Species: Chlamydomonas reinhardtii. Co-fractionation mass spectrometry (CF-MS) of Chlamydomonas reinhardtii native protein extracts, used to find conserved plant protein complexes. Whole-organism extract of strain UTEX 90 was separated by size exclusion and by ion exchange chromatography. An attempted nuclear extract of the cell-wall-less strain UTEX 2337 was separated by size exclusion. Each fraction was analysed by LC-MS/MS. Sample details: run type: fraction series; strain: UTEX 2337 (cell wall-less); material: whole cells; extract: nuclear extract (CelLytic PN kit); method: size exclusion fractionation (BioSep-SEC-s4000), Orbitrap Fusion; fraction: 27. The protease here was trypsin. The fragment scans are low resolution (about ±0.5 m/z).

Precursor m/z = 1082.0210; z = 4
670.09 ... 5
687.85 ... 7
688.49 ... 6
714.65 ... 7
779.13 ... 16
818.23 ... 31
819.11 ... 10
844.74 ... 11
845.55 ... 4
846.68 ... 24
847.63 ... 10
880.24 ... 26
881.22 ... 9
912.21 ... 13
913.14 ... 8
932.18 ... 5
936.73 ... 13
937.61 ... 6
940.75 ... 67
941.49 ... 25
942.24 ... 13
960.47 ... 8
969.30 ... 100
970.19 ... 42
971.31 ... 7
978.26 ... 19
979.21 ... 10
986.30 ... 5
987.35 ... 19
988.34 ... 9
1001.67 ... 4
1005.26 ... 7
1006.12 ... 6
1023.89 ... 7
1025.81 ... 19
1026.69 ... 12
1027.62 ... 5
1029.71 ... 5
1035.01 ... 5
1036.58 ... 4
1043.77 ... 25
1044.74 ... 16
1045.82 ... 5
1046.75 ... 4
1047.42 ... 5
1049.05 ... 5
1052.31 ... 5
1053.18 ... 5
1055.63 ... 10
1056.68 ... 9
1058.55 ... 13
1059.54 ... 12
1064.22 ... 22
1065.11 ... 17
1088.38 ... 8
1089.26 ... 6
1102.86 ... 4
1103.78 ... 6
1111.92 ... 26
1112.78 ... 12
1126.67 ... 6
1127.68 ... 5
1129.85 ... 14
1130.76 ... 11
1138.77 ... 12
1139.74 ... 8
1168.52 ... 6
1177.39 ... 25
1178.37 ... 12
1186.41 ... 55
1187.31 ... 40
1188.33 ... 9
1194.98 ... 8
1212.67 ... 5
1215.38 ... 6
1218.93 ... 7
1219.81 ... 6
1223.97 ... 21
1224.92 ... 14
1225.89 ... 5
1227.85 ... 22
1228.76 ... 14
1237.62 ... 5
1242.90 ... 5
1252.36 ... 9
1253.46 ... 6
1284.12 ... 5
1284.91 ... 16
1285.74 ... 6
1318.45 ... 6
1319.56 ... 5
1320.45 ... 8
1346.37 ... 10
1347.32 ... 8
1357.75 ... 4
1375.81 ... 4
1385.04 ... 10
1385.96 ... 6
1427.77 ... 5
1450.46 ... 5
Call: VPIVSSPMDTVTEAEMAITMATLGGMGFIHYNNTAEEQLR, highly likely, 90%
Modified residues: none | Cleavages seen: 14 of 39 | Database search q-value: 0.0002 | Measured neutral mass: 4324.055 Da | Order not shown by the fragments: V1-V11, T12-A14, M16-A17, I18-T19, M26-G27, F28-H30, Y31-N32, N33-R40
Annotated peaks: y13(2+) = 818.23 | y14(2+) or y7 = 846.68 | y16(2+) = 940.75 | y8 = 960.47 | y17(2+) = 969.30 | b21(2+) = 1088.38 | y20(2+) = 1111.92 | b11 = 1126.67 | b11+i = 1127.68 | b22(2+) = 1138.77 | y21(2+) = 1177.39 | b23-18(2+) = 1186.41 | b24(2+) = 1223.97 | y22(2+) or b12 = 1227.85 | y10 = 1237.62 | b25(2+) = 1252.36 | y23(2+) = 1284.12 | b27(2+) = 1346.37 | y25(2+) = 1385.04 | b14 = 1427.77